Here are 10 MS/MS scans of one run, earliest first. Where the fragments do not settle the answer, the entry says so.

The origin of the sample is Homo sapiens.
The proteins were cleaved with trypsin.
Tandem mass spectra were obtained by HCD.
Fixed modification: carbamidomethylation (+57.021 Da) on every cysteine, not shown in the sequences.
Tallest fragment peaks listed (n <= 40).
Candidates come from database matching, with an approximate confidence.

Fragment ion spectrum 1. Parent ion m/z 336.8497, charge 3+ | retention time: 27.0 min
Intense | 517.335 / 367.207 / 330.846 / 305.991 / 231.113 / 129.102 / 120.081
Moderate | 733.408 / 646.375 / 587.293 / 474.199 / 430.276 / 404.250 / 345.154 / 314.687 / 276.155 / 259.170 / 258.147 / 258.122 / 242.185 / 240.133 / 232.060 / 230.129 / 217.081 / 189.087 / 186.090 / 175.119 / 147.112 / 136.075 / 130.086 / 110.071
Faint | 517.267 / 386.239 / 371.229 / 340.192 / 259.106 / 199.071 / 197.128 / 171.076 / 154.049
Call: QFSELKEK [almost certain, 99%]
Calculated monoisotopic mass: 1007.5288 Da | From protein: Breast cancer metastasis-suppressor 1 (BRMS1, Q9HCU9) | Species: Homo sapiens | Residues whose order the peaks leave open: Q1-F2
Identified fragments: 120.081 Imm-F | 129.102 y1-H2O | 130.086 y1-NH3 | 147.112 y1 | 189.087 int SE-CO | 199.071 int SE-H2O | 217.081 int SE | 242.185 int LK | 258.122 b2-H2O | 258.147 y2-H2O | 259.106 b2-NH3 | 259.170 y4++ | 276.155 y2 | 314.687 y5-H2O++ | 330.846 parent-H2O+++ | 345.154 b3-H2O | 367.207 y6++ | 371.229 int ELK | 386.239 y3-H2O | 404.250 y3 | 474.199 b4-H2O | 517.335 y4 | 646.375 y5 | 733.408 y6

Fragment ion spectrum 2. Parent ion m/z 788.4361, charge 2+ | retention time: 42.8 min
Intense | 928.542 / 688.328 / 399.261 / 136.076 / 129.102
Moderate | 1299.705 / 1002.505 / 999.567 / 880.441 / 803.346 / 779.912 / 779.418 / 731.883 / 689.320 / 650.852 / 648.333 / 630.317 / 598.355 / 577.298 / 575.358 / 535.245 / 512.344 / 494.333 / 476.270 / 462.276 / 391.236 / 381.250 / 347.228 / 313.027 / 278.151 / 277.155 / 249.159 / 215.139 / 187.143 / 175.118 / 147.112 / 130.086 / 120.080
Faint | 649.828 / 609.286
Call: IYGDKAPEIIESLK [almost certain, 99%]
Calculated monoisotopic mass: 1574.8556 Da | From protein: Paired amphipathic helix protein Sin3b (SIN3B, O75182) | Species: Homo sapiens | Residues whose order the peaks leave open: G3-K5, P7-I10, S12-L13
Identified fragments: 129.102 y1-H2O | 130.086 y1-NH3 | 136.076 Imm-Y | 147.112 y1 | 249.159 a2 | 277.155 b2 | 347.228 y3 | 476.270 y4 | 577.298 b5 | 630.317 b6-H2O | 648.333 b6 | 649.828 b12-H2O++ | 731.883 y13++ | 779.418 parent-H2O++ | 779.912 parent-NH3++ | 928.542 y8 | 999.567 y9 | 1299.705 y12

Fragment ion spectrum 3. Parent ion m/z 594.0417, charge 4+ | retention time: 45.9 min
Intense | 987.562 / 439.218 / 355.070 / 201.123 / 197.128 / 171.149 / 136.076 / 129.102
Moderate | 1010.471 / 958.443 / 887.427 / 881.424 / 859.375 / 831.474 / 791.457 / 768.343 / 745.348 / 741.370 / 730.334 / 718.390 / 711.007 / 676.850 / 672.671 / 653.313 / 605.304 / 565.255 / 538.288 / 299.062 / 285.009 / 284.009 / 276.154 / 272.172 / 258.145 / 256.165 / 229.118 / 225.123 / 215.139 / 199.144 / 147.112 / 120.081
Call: ELDNKYQ[Deamidated]ETLKEIDDVYEK [about even, 55%]; else ELDNKYQETLKEIDDVYEK at M+1 [about even, 40%]; else ELDN[Deamidated]KYQETLKEIDDVYEK [less likely, 5%]
From protein: Inhibitor of growth protein 2 (ING2, Q9H160) | Species: Homo sapiens
Identified fragments (first sequence): 129.102 y1-H2O | 136.076 Imm-Y | 147.112 y1 | 215.139 a2 | 225.123 b2-H2O | 258.145 y2-H2O | 276.154 y2 | 439.218 y3 | 538.288 y4 | 653.313 y5 | 672.671 y16+++ | 676.850 y11++ | 711.007 y17+++ | 741.370 y12++ | 745.348 b6-H2O | 768.343 y6 | 881.424 y7 | 887.427 y14++ | 1010.471 y8

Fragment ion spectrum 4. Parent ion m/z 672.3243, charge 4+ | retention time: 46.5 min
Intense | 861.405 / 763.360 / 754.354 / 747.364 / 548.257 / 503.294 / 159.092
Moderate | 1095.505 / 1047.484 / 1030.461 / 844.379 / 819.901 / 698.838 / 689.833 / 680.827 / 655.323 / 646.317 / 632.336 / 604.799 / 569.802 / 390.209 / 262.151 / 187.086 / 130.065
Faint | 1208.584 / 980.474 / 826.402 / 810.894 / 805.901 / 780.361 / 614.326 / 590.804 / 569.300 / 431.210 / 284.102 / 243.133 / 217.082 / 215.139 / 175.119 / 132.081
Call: LEEDRHSIDITSELWNDELQSR at M+1 [highly likely, 90%]
Calculated monoisotopic mass: 2684.2678 Da | From protein: Breast cancer metastasis-suppressor 1-like protein (BRMS1L, Q5PSV4) | Species: Homo sapiens | Residues whose order the peaks leave open: L1-E2, E3-H6, S7-I8
Identified fragments: 159.092 Imm-W | 175.119 y1 | 215.139 a2 | 217.082 int SE | 243.133 b2 | 262.151 y2 | 390.209 y3 | 431.210 y7++ | 503.294 y4 | 548.257 b9++ | 604.799 b10++ | 614.326 y5-H2O | 632.336 y5 | 646.317 b11-H2O++ | 655.323 b11++ | 689.833 b12-H2O++ | 698.838 b12++ | 747.364 y6 | 754.354 b13-H2O++ | 763.360 b13++ | 780.361 b6 | 810.894 b14-H2O++ | 819.901 b14++ | 844.379 y7-NH3 | 861.405 y7 | 980.474 b8 | 1030.461 y8-NH3 | 1047.484 y8 | 1095.505 b9 | 1208.584 b10

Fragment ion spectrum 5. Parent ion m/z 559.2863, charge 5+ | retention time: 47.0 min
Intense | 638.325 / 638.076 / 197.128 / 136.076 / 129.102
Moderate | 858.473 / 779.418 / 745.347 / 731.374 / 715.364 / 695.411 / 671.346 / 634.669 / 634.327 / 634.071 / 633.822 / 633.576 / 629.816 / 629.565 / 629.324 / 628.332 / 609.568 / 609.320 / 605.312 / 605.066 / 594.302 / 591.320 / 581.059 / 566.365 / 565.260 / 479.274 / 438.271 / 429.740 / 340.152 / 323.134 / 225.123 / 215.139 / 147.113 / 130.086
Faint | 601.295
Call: ELDNKYQETLKEIDDVYEKYKK at M+1 [highly likely, 85%]
Calculated monoisotopic mass: 2790.3964 Da | From protein: Inhibitor of growth protein 2 (ING2, Q9H160) | Species: Homo sapiens | Residues whose order the peaks leave open: E1-K5, Y6-E8, T9-L10, E12-I13, Y20-K21
Identified fragments: 129.102 y1-H2O | 130.086 y1-NH3 | 136.076 Imm-Y | 147.113 y1 | 215.139 a2 | 225.123 b2-H2O | 340.152 b3-H2O | 429.740 y6++ | 438.271 y3 | 479.274 y7++ | 566.365 y4 | 591.320 y14+++ | 594.302 y9++ | 695.411 y5 | 715.364 y11++ | 731.374 y17+++ | 745.347 b6-H2O | 779.418 y12++ | 858.473 y6

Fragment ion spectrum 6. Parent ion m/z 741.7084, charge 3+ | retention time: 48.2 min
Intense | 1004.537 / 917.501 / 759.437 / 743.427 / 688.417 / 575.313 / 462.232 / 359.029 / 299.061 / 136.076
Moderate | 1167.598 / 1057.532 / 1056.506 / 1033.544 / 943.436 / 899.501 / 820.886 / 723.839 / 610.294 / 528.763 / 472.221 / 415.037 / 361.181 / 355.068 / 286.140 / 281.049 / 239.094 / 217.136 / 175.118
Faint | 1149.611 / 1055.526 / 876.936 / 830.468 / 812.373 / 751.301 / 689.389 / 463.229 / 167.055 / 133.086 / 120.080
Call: MLGQQ[Deamidated]QQQLYSSAALLTGER [less likely, 25%]; else MLGQQQ[Deamidated]QQLYSSAALLTGER [less likely, 20%]; else MLGQ[Deamidated]QQQQLYSSAALLTGER [less likely, 20%]; else MLGQQQQ[Deamidated]QLYSSAALLTGER [less likely, 15%]
The site of the modification is ambiguous.
From protein: Inhibitor of growth protein 2 (ING2, Q9H160) | Species: Homo sapiens
Identified fragments (first sequence): 136.076 Imm-Y | 175.118 y1 | 217.136 a2 | 361.181 y3 | 462.232 y4 | 575.313 y5 | 759.437 y7 | 830.468 y8 | 899.501 y9-H2O | 917.501 y9 | 943.436 b8 | 1004.537 y10 | 1056.506 b9 | 1167.598 y11

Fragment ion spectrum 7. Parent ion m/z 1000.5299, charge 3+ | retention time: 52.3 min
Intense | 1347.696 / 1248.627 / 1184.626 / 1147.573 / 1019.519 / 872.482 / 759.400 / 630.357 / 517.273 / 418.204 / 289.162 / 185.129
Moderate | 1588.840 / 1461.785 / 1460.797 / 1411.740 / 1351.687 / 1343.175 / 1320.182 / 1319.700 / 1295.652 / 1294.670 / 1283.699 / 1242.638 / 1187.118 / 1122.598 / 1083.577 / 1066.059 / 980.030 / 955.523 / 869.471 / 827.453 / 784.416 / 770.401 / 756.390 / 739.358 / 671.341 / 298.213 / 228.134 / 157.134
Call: ALINSQELGDEKIQIVTQM[Oxidation]LELVENR [almost certain, 99%]
Calculated monoisotopic mass: 2998.5645 Da | From protein: Inhibitor of growth protein 2 (ING2, Q9H160) | Species: Homo sapiens | Residues whose order the peaks leave open: A1-L2, S5-Q6, G9-D10, E11-I13, N25-R26
Identified fragments: 157.134 a2 | 185.129 b2 | 228.134 int IN | 289.162 y2 | 298.213 b3 | 418.204 y3 | 517.273 y4 | 630.357 y5 | 739.358 b7-NH3 | 756.390 b7 | 759.400 y6 | 770.401 b14++ | 869.471 b8 | 872.482 y7 | 955.523 y8-CH4SO | 980.030 y16++ | 1019.519 y8 | 1066.059 y18++ | 1083.577 y9-CH4SO | 1122.598 y19++ | 1147.573 y9 | 1184.626 y10-CH4SO | 1187.118 y20++ | 1242.638 y21-NH3++ | 1248.627 y10 | 1283.699 y11-CH4SO | 1294.670 y22++ | 1343.175 y23-NH3++ | 1347.696 y11 | 1351.687 y23++ | 1411.740 b13 | 1588.840 y13

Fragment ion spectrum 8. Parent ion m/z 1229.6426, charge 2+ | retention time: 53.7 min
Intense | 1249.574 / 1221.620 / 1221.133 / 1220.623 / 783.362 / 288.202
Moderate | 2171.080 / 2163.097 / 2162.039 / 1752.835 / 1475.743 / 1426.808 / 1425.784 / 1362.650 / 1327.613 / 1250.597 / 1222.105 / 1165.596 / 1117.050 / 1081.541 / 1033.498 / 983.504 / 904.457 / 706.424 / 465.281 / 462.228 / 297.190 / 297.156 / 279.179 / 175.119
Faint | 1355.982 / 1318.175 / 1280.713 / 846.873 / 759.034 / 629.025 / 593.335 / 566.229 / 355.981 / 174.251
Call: KPAPAQLNYLLTDEQIMEDLR [almost certain, 99%]
Calculated monoisotopic mass: 2457.2574 Da | From protein: Sin3 histone deacetylase corepressor complex component SDS3 (SUDS3, Q9H7L9) | Species: Homo sapiens | Residues whose order the peaks leave open: P4-A5, N8-Y9, T12-D13, Q15-D19
Identified fragments: 175.119 y1 | 279.179 b3-H2O | 288.202 y2 | 297.156 int PAQ | 297.190 b3 | 465.281 b5 | 593.335 b6 | 706.424 b7 | 904.457 y7 | 1033.498 y8 | 1081.541 y18++ | 1117.050 y19++ | 1165.596 y20++ | 1220.623 parent-H2O++ | 1221.133 parent-NH3++ | 1249.574 y10 | 1362.650 y11 | 1425.784 b13 | 1475.743 y12 | 1752.835 y14 | 2162.039 y18 | 2171.080 b19

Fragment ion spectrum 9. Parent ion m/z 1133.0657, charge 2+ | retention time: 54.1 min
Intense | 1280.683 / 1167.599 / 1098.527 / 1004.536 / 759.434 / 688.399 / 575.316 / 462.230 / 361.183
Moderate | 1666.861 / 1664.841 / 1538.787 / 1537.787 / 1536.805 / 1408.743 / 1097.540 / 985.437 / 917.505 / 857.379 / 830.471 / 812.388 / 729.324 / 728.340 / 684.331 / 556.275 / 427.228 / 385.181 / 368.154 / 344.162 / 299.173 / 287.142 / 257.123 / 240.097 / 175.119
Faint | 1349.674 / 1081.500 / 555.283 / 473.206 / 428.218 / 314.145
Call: [Carbamyl]-MLGQQQQQLYSSAALLTGER [almost certain, 99%]
Calculated monoisotopic mass: 2264.1219 Da | From protein: Inhibitor of growth protein 2 (ING2, Q9H160) | Species: Homo sapiens | Residues whose order the peaks leave open: M1-Q6, G18-E19
Identified fragments: 175.119 y1 | 257.123 int QQ | 299.173 int LGQ | 314.145 int GQQ | 361.183 y3 | 385.181 int QQQ | 427.228 int LGQQ | 462.230 y4 | 575.316 y5 | 688.399 y6 | 759.434 y7 | 830.471 y8 | 917.505 y9 | 1004.536 y10 | 1081.500 b9-NH3 | 1098.527 b9 | 1167.599 y11 | 1280.683 y12 | 1408.743 y13 | 1536.805 y14

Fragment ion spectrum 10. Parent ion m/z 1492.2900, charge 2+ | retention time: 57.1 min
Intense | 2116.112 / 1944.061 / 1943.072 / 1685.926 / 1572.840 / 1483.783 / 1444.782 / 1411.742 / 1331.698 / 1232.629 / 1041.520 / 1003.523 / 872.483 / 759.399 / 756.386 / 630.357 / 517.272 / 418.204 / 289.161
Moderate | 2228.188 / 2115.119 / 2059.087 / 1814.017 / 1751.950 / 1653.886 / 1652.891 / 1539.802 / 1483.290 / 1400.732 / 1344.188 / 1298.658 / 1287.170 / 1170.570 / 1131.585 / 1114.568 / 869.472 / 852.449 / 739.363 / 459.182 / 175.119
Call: ALINSQELGDEKIQIVTQMLELVENR [almost certain, 99%]
Calculated monoisotopic mass: 2982.5696 Da | From protein: Inhibitor of growth protein 2 (ING2, Q9H160) | Species: Homo sapiens | Residues whose order the peaks leave open: A1-E7, G9-D10
Identified fragments: 175.119 y1 | 289.161 y2 | 418.204 y3 | 459.182 int NSQE | 517.272 y4 | 630.357 y5 | 739.363 b7-NH3 | 756.386 b7 | 759.399 y6 | 852.449 b8-NH3 | 869.472 b8 | 872.483 y7 | 1003.523 y8 | 1041.520 b10 | 1131.585 y9 | 1170.570 b11 | 1232.629 y10 | 1298.658 b12 | 1331.698 y11 | 1411.742 b13 | 1444.782 y12 | 1483.290 parent-H2O++ | 1483.783 parent-NH3++ | 1539.802 b14 | 1572.840 y13 | 1652.891 b15 | 1653.886 b15 M+1 | 1685.926 y14 | 1751.950 b16 | 1814.017 y15 | 1943.072 y16 | 1944.061 y16 M+1 | 2115.119 y18 | 2116.112 y18 M+1 | 2228.188 y19